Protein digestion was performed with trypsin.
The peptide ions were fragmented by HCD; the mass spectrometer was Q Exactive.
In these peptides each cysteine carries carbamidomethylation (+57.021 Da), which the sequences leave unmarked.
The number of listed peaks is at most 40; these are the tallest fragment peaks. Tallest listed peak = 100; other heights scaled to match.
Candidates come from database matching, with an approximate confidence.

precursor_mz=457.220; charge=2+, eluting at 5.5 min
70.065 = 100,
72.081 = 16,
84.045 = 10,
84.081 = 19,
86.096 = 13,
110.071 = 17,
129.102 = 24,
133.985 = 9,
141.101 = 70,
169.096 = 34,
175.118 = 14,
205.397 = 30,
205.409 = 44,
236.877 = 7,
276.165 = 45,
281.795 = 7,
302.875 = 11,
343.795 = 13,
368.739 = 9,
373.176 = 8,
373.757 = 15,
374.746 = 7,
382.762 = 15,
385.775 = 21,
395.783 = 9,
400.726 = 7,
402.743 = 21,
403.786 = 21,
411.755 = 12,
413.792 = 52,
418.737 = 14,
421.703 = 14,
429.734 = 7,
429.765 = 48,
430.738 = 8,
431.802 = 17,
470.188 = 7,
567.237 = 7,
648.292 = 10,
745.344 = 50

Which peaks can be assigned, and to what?
70.07 [imm(P)], 84.05 [imm(E-H2O)], 141.10 [a2], 169.10 [b2], 175.12 [y1], 276.17 [y2], 373.18 [y7++], 421.70 [y8++], 470.19 [int. PAGED], 567.24 [int. PPAGED], 648.29 [y6], 745.34 [y7]

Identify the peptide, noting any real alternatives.
APPAGEDTR, probability 99%

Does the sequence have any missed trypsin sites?
Zero missed sites.

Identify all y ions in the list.
y1, y2, y6, y7 and y8.